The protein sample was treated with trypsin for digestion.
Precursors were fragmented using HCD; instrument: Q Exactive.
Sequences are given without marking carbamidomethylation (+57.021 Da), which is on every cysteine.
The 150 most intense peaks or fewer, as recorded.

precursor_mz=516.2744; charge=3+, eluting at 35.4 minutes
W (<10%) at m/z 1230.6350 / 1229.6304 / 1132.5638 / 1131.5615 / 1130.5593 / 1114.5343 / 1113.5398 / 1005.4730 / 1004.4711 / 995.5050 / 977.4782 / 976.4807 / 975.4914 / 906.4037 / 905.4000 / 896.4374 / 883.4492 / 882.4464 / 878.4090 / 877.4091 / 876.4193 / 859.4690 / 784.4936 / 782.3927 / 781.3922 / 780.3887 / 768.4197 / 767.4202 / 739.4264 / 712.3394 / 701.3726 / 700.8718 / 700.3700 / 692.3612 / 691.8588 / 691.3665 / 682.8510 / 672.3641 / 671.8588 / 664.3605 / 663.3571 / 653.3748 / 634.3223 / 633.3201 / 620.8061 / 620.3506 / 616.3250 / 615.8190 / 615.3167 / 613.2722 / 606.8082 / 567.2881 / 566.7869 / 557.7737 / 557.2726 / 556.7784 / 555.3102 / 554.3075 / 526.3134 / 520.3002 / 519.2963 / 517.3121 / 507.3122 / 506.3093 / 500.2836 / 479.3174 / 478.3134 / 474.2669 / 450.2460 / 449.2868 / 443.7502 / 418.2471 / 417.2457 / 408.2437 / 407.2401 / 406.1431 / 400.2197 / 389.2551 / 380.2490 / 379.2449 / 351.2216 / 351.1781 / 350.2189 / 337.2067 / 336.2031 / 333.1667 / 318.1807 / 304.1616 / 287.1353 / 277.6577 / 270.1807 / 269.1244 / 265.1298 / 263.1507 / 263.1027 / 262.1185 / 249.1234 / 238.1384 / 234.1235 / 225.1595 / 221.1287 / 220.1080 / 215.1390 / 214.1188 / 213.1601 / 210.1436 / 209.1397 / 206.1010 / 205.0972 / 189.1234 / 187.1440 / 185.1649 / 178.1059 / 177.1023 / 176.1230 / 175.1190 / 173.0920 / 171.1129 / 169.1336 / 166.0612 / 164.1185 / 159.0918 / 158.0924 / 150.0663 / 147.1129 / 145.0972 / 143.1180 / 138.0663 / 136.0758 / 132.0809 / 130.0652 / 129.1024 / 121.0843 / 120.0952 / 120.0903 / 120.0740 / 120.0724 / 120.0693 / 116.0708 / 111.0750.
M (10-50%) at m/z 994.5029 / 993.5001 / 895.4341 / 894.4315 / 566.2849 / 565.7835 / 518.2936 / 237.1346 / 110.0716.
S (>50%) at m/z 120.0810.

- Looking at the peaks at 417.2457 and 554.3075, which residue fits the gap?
  With a residue mass of 137.0589, histidine (H) matches the gap of 137.0618.

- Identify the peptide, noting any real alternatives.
  FGIVHVNFDTLER
Confidence in the match: 0.99

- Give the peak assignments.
  175.1190 y1, 304.1616 y2, 518.2936 y4, 633.3201 y5, 780.3887 y6, 894.4315 y7, 993.5001 y8, 1229.6304 y10, 615.3167 y10²⁺, 671.8588 y11²⁺, 700.3700 y12²⁺, 205.0972 b2, 318.1807 b3, 417.2457 b4, 554.3075 b5, 277.6577 b5²⁺, 653.3748 b6, 767.4202 b7, 1130.5593 b10, 565.7835 b10²⁺, 158.0924 y1-NH3, 287.1353 y2-NH3, 400.2197 y3-NH3, 500.2836 y4-H2O, 876.4193 y7-H2O, 877.4091 y7-NH3, 975.4914 y8-H2O, 976.4807 y8-NH3, 606.8082 y10-NH3²⁺, 691.3665 y12-H2O²⁺, 691.8588 y12-NH3²⁺, 1113.5398 b10-NH3, 556.7784 b10-H2O²⁺, 557.2726 b10-NH3²⁺, 177.1023 a2, 389.2551 a4, 526.3134 a5, 739.4264 a7, 143.1180 int(GI-CO), 171.1129 int(GI), 185.1649 int(IV-CO), 187.1440 int(TL-CO), 209.1397 int(VH-CO), 213.1601 int(IV), 214.1188 int(VN), 215.1390 int(TL), 234.1235 int(NF-CO), 237.1346 int(VH), 262.1185 int(NF), 263.1027 int(FD), 270.1807 int(GIV), 336.2031 int(VHV), 350.2189 int(IVH), 351.1781 int(HVN), 407.2401 int(GIVH), 449.2868 int(IVHV), 450.2460 int(VHVN), 110.0716 imm(H), 120.0810 imm(F), 111.0750 imm(H) M+1, 121.0843 imm(F) M+1, 176.1230 y1 M+1, 178.1059 a2 M+1, 206.1010 b2 M+1, 210.1436 int(VH-CO) M+1, 238.1384 int(VH) M+1, 337.2067 int(VHV) M+1, 351.2216 int(IVH) M+1, 408.2437 int(GIVH) M+1, 418.2471 b4 M+1, 519.2963 y4 M+1, 520.3002 y4 M+2, 555.3102 b5 M+1, 557.7737 b10-NH3²⁺ M+1, 566.2849 b10²⁺ M+1, 566.7869 b10²⁺ M+2, 567.2881 b10²⁺ M+3, 615.8190 y10²⁺ M+1, 616.3250 y10²⁺ M+2, 634.3223 y5 M+1, 672.3641 y11²⁺ M+1, 692.3612 y12-NH3²⁺ M+1, 700.8718 y12²⁺ M+1, 701.3726 y12²⁺ M+2, 768.4197 b7 M+1, 781.3922 y6 M+1, 782.3927 y6 M+2, 878.4090 y7-NH3 M+1, 895.4341 y7 M+1, 896.4374 y7 M+2, 977.4782 y8-NH3 M+1, 994.5029 y8 M+1, 995.5050 y8 M+2, 1114.5343 b10-NH3 M+1, 1131.5615 b10 M+1, 1132.5638 b10 M+2, 1230.6350 y10 M+1

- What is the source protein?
  Beta-glucosidase A (bglA, P26208, Acetivibrio thermocellus), residues 418 to 430.

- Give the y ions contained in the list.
  y1, y2, y4, y5, y6, y7, y8, y10, y11 and y12.